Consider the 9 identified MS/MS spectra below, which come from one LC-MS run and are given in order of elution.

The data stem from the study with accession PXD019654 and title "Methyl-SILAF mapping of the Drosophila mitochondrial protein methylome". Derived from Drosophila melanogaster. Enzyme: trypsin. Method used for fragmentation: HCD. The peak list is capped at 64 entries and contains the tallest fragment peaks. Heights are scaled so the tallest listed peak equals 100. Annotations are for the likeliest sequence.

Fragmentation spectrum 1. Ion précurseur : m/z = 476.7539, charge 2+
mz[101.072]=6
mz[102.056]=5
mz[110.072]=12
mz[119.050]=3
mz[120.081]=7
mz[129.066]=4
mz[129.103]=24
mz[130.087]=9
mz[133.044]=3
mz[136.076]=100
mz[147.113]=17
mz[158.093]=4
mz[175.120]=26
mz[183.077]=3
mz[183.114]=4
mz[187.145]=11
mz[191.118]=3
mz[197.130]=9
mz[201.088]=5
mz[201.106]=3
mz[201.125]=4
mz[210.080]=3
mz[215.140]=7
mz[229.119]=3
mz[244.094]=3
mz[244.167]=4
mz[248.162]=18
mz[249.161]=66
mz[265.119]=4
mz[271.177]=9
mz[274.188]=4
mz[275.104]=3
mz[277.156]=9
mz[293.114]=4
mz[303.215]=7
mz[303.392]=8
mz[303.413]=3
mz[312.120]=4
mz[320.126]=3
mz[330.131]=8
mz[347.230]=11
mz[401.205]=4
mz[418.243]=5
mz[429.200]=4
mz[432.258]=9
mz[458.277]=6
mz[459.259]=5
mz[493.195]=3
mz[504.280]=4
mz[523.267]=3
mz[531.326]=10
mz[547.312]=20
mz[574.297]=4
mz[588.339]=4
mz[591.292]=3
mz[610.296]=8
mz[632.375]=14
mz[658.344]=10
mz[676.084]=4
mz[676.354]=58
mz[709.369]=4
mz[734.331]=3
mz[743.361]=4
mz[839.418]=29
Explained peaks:
y1 +K 147.113
y2 +T 248.162
y3 +V 347.230
y5 +AE 547.312
y6 +E 676.354
y7 +Y 839.418
b2 +LY 277.156
y1-H2O 129.103
y1-NH3 130.087
y6-H2O 658.344
a2 249.161
internal EA-H2O 183.077
internal VT-H2O 183.114
internal EA 201.088
internal VT 201.125
internal EV 229.119
internal YE-CO 265.119
internal YE-H2O 275.104
internal YE 293.114
internal EAE-H2O 312.120
internal EAE 330.131
internal AEVT 401.205
internal EAEV 429.200
internal YEAE 493.195
imm. E 102.056
imm. Y 136.076
Sequences that fit:
1. LYEAEVTK | 0.99
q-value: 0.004; Observed mass: 951.493 Da

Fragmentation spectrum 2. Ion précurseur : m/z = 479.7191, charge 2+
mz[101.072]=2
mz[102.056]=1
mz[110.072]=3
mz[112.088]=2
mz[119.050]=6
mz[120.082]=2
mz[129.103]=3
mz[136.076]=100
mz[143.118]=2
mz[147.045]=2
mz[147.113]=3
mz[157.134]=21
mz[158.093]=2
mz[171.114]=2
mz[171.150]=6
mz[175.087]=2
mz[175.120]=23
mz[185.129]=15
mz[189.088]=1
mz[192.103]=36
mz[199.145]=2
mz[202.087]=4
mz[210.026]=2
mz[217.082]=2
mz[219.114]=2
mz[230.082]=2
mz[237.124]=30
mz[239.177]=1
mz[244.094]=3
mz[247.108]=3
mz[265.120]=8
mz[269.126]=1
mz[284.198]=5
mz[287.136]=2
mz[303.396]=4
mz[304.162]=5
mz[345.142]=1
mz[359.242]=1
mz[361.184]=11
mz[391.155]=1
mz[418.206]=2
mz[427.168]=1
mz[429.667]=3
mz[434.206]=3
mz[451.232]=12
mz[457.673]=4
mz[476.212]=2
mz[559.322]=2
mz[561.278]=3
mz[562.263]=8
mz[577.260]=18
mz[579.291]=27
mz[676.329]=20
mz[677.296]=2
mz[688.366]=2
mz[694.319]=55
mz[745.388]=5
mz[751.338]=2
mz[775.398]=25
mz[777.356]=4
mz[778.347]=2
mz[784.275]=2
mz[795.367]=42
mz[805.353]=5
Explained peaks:
y1 +R 175.120
y2 +E 304.162
y3 +F 451.232
y4 +Q 579.291
y5 +D 694.319
y6 +T 795.367
b2 +YT 265.120
y1-NH3 158.093
y2-NH3 287.136
y3-NH3 434.206
y4-H2O 561.278
y4-NH3 562.263
y5-NH3 677.296
y6-H2O 777.356
y6-NH3 778.347
b2-H2O 247.108
a2 237.124
internal TD-CO 189.088
internal TD 217.082
internal DQ 244.094
internal TDQ 345.142
imm. Q 101.072
imm. E 102.056
imm. R-NH3 112.088
imm. F 120.082
imm. Y 136.076
Sequences that fit:
1. YTDQFER | 0.99
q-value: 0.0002; Observed mass: 957.424 Da

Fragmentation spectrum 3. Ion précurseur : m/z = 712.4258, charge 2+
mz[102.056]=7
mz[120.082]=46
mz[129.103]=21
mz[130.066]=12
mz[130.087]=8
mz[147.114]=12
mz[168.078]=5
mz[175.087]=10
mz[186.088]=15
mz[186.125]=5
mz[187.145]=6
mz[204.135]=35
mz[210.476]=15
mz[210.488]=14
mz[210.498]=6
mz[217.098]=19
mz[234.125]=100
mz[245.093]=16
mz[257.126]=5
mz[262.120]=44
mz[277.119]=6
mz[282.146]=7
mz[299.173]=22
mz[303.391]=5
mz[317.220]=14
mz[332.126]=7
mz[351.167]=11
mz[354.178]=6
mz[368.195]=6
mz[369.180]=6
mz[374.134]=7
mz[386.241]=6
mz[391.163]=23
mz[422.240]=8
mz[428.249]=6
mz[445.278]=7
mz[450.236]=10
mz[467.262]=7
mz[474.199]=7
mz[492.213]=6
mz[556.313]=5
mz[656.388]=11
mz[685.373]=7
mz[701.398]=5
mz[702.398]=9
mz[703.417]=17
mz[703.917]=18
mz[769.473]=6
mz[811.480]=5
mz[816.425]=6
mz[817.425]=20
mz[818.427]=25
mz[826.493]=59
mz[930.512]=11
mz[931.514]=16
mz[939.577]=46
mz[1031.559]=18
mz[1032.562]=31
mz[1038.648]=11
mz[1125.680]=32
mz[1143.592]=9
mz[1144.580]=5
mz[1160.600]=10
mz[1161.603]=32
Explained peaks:
y1 +K 147.114
y4 +PAA 386.241
y6 +NR 656.388
y7 +L 769.473
y8 +G 826.493
y9 +I 939.577
y10 +V 1038.648
y11 +S 1125.680
b2 +QG 186.088
b3 +I 299.173
y1-H2O 129.103
y1-NH3 130.087
b2-H2O 168.078
b3-NH3 282.146
b4-H2O 368.195
b4-NH3 369.180
b5-H2O 467.262
precursor-H2O^2 703.417
precursor-NH3^2 703.917
Sequences that fit:
1. QGISVIGLNRPAAK | 0.99
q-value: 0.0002; Observed mass: 1422.837 Da
Another precursor seems to contribute: NFETLDQQQLGK (2+), giving y2 204.135, b2 262.120, y3 317.220, b3 391.163, y4 445.278, b4 492.213, y6 701.398, y7 816.425

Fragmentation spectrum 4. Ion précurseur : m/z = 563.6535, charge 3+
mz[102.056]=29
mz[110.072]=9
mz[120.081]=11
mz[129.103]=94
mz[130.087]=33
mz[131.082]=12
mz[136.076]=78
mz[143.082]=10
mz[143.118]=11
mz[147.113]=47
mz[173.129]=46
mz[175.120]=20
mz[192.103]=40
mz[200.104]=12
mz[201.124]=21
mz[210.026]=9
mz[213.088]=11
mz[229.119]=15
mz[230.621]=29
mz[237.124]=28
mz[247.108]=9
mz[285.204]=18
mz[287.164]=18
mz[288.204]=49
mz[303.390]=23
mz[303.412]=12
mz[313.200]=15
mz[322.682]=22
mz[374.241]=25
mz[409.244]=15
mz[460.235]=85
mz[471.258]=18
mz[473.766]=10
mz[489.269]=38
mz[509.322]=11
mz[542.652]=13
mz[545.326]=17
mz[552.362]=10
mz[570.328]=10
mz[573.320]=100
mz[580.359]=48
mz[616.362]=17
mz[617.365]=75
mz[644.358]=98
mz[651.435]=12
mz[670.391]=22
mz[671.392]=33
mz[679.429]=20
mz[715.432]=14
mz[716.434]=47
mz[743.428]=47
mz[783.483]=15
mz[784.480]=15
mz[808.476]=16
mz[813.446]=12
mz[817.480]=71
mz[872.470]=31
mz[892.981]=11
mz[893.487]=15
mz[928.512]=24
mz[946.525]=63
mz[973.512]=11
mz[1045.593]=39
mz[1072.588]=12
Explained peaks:
y1 +K 147.113
y3 +NL 374.241
y4 +D 489.269
y5 +K 617.365
y6 +V 716.434
y7 +T 817.480
y7^2 409.244
y8 +E 946.525
y8^2 473.766
y9 +V 1045.593
b3 +RGV 313.200
b4 +M[+15.9949] 460.235
b4^2 230.621
b5 +L 573.320
b5^2 287.164
b6 +A 644.358
b6^2 322.682
b7 +V 743.428
b8 +E 872.470
b9 +T 973.512
b10 +V 1072.588
y1-H2O 129.103
y1-NH3 130.087
y4-H2O 471.258
y8-H2O 928.512
b5-CH4SO 509.322
b6-CH4SO 580.359
b7-CH4SO 679.429
b8-CH4SO 808.476
a3 285.204
a5 545.326
a6 616.362
a7 715.432
internal TV-CO 173.129
internal TV 201.124
internal VE 229.119
imm. E 102.056
Sequences that fit:
1. RGVM[+15.9949]LAVETVKDNLK | 0.99
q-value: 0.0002; Observed mass: 1687.939 Da

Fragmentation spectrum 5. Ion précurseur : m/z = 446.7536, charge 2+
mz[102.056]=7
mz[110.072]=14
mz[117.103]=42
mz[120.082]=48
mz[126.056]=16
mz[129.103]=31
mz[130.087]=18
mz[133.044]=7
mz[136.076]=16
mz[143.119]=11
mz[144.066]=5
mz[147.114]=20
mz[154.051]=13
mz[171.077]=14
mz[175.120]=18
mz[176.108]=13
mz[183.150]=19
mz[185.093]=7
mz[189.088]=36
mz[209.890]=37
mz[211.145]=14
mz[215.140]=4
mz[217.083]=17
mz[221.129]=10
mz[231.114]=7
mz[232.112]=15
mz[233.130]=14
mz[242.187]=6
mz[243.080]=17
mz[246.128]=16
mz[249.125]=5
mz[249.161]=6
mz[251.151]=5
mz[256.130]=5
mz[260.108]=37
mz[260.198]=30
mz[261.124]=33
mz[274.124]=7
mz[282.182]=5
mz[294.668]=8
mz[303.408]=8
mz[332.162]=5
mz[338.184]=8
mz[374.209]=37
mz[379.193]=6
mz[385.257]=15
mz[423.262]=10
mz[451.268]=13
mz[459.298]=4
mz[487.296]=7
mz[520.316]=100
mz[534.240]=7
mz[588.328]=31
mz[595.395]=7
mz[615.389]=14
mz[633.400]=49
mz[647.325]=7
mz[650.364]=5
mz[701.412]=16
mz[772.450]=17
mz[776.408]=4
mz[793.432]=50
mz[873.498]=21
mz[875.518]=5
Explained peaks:
y1 +K 147.114
y2 +L 260.198
y3 +Y 423.262
y4 +P 520.316
y5 +L 633.400
y6 +C[+57.0215] 793.432
b2 +VC[+57.0215] 260.108
y1-H2O 129.103
y1-NH3 130.087
y2-H2O 242.187
y6-NH3 776.408
a2 232.112
internal LPY 374.209
internal LPYL 487.296
internal C[+57.0215]LPY 534.240
imm. C(cam) 133.044
imm. Y 136.076
Sequences that fit:
1. VC[+57.0215]LPYLK | 0.99
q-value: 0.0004; Observed mass: 891.493 Da

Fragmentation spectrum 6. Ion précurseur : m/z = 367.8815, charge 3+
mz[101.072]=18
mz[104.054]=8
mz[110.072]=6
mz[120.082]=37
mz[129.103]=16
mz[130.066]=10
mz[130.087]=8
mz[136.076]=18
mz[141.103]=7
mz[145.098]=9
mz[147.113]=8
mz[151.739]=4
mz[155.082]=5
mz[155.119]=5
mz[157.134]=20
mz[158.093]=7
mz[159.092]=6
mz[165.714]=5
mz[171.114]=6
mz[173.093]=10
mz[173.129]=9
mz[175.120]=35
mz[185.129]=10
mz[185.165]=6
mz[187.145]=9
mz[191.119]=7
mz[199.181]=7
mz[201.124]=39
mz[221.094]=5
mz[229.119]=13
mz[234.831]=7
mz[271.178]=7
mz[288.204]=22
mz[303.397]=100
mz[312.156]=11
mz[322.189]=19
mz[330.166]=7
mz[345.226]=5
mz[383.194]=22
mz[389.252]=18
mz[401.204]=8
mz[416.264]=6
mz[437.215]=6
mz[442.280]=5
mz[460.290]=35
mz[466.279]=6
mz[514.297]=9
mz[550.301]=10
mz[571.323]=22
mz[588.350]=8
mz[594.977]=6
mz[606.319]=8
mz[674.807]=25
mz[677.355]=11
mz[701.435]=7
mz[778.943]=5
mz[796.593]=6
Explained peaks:
y1 +R 175.120
y2 +I 288.204
y3 +T 389.252
y4 +A 460.290
y5 +Q 588.350
y6 +L 701.435
b2 +DL 229.119
b3 +T 330.166
b4 +A 401.204
y1-NH3 158.093
y2-NH3 271.178
y4-H2O 442.280
y5-NH3 571.323
b3-H2O 312.156
b4-H2O 383.194
a2 201.124
imm. Q 101.072
Sequences that fit:
1. DLTALQATIR | 0.99
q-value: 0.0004; Observed mass: 1100.623 Da

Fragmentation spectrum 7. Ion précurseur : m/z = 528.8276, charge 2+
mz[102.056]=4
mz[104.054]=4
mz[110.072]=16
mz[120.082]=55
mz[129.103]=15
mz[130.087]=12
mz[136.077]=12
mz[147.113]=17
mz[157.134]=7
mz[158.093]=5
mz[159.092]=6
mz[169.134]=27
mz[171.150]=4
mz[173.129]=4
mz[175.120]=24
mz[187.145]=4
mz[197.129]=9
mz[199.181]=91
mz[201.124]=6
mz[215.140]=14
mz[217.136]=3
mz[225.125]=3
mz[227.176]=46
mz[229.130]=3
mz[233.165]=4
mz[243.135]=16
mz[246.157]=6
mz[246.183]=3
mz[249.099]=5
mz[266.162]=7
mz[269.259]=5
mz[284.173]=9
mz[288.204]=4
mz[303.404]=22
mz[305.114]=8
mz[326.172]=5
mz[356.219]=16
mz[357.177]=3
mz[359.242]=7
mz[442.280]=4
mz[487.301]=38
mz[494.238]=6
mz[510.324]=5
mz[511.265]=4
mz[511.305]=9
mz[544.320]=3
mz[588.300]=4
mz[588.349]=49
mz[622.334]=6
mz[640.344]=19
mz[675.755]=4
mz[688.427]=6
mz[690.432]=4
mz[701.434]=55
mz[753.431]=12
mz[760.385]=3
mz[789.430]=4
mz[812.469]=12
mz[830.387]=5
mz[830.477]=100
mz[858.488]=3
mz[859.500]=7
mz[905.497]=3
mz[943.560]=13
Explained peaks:
y1 +R 175.120
y2 +A 246.157
y3 +I 359.242
y5 +GA 487.301
y6 +T 588.349
y7 +L 701.434
y8 +E 830.477
y9 +L 943.560
b2 +LL 227.176
b3 +E 356.219
y1-NH3 158.093
y2-NH3 229.130
y8-H2O 812.469
a2 199.181
internal LT-CO 187.145
internal LT-H2O 197.129
internal LT 215.140
internal LE-H2O 225.125
internal LE 243.135
imm. E 102.056
Sequences that fit:
1. LLELTGAIAR | 0.99
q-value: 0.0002; Observed mass: 1055.641 Da

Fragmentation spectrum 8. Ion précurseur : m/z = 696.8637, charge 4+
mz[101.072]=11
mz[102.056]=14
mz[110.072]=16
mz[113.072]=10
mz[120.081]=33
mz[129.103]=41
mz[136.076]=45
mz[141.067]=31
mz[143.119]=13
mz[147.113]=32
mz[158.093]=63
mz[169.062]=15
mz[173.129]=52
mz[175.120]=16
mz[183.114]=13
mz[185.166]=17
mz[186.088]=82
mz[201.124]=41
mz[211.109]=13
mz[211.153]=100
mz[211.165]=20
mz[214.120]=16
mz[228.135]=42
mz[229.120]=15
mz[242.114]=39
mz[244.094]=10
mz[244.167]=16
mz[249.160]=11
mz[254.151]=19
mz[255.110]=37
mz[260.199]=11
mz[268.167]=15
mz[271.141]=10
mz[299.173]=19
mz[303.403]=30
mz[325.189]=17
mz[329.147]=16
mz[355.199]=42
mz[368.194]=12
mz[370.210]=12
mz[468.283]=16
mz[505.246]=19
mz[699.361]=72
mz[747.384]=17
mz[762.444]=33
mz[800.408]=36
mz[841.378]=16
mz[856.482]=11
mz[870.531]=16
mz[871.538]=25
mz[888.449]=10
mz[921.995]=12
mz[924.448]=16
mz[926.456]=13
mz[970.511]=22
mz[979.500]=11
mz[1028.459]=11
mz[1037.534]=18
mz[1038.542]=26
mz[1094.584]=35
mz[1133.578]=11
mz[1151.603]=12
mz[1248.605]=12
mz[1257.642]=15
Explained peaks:
y1 +K 147.113
y4 +PTC[+57.0215] 505.246
y6 +NK 747.384
y9 +PHI 1094.584
y10 +Y 1257.642
y14^2 856.482
y15^2 +M 921.995
y16^2 +D 979.500
y20^3 800.408
b2 +NA 186.088
y1-H2O 129.103
y16-H2O^2 970.511
b2-NH3 169.062
b3-H2O 255.110
b4-H2O 368.194
b9-H2O 924.448
a2 158.093
internal VDN 329.147
imm. H 110.072
imm. Y 136.076
Sequences that fit:
1. NASIVDNLDMNVLKYPHINKPTC[+57.0215]K | 0.90
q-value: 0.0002; Observed mass: 2783.426 Da

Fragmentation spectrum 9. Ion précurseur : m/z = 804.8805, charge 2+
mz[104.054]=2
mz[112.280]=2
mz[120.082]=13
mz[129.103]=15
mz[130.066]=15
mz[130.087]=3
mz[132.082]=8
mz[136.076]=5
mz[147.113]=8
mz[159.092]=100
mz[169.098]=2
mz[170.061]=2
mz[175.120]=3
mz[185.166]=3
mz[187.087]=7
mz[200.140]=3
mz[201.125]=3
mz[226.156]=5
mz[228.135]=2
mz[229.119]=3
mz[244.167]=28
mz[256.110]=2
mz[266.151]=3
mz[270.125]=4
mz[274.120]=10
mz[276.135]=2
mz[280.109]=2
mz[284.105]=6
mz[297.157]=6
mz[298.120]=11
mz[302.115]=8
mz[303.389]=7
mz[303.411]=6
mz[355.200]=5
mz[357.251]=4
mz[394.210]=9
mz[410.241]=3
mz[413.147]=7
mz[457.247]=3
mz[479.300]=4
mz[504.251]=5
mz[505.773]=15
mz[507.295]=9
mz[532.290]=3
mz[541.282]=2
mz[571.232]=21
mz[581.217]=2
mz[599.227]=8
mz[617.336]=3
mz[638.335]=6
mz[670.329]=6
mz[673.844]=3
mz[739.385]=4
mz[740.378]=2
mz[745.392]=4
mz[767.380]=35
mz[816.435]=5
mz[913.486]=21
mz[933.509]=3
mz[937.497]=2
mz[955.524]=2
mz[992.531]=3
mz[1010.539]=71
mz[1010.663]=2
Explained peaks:
y1 +K 147.113
y2 +P 244.167
y4 +ME 504.251
y5 +I 617.336
y6 +Q 745.392
y7 +A 816.435
y8 +P 913.486
y8^2 457.247
y9 +P 1010.539
y9^2 505.773
b2 +[-17.0265]-QW 298.120
b3 +D 413.147
b4 +W 599.227
y1-H2O 129.103
y1-NH3 130.087
y2-H2O 226.156
y3-H2O 355.200
y9-H2O 992.531
b2-H2O 280.109
b4-H2O 581.217
a2 270.125
a4 571.232
internal PA 169.098
internal PPA 266.151
internal WD-CO 274.120
internal PAQ 297.157
internal WD 302.115
internal PPAQ 394.210
internal PAQI 410.241
internal PPAQI 507.295
internal PAQIM 541.282
internal PPAQIM 638.335
internal PAQIME 670.329
imm. M 104.054
imm. W 159.092
Sequences that fit:
1. [-17.0265]-QWDWPPAQIMEPK | 0.99
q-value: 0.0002; Observed mass: 1607.746 Da